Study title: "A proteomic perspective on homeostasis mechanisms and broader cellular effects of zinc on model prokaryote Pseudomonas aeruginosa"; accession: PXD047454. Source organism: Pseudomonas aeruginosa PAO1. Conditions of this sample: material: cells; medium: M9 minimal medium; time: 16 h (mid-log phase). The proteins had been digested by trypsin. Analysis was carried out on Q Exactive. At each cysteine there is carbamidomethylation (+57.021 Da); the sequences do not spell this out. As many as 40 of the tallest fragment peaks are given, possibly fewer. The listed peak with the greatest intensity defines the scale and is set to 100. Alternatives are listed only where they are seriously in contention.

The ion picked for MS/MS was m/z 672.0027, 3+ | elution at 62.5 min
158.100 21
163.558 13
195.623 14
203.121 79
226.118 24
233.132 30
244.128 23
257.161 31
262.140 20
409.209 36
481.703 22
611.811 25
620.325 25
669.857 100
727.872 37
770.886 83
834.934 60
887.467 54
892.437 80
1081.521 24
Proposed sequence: MVDKSDVPALQNCPQRR
Conf.: fairly confident
Molecular formula: C82H140N28O27S2
Precursor error: -1.1 ppm
Share of listed intensity explained: 52%
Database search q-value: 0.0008
Labelled peaks:
  620.33 y10²⁺
  669.86 y11²⁺
  770.89 y13²⁺
  834.93 y14²⁺
  611.81 y10-NH3²⁺
  203.12 a2
  226.12 int. PQ
  244.13 int. DK